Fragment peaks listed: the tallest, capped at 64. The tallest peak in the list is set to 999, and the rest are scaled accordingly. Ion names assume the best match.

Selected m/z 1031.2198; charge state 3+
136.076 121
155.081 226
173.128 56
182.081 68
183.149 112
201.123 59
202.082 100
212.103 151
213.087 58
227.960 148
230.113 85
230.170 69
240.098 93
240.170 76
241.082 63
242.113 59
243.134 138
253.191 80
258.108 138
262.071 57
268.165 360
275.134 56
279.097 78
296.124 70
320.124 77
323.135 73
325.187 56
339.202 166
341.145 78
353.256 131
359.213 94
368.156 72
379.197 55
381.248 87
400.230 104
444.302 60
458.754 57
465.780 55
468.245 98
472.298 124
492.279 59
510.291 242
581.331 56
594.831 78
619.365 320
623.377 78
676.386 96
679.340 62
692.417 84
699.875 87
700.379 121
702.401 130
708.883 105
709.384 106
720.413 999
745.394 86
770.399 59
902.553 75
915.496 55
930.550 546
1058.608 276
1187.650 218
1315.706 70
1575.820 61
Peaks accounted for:
182.081 y1
296.124 y2
359.213 b1
472.298 b2
619.365 b3
720.413 b4
930.550 b6
1058.608 b7
1187.650 b8
1315.706 b9
279.097 y2-NH3
702.401 b4-H2O
444.302 a2
692.417 a4
902.553 a6
268.165 int VAP
325.187 int VAPG
339.202 int PIQ
381.248 int PGLL
468.245 int PIQE
510.291 int PGLLE
623.377 int PGLLEL
136.076 Y immonium
230.170 tag ion
Call: [+229.1629]-EIFTPIQEQTASLQTVAPGLLELSNY (90%)
Calculated mass: 3090.6328 Da; Precursor error: +1.5 ppm; Organism: Drosophila melanogaster; Observed mass: 3090.638 Da; Residues the ladder does not order: P5-I6, T10-S24

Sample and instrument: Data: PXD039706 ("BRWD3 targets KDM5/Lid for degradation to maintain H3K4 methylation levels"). Sample source (organism): Drosophila melanogaster. Recorded for this sample: material: embryos; time: 18-24 h after egg laying; extract: anti-HA immunoprecipitation; mixed conditions: BRWD3-HA IP and Oregon-R control IP, 3 replicates each. Enzyme used for proteolysis: trypsin. The measurements used Orbitrap Fusion as the mass spectrometer and HCD for fragmentation.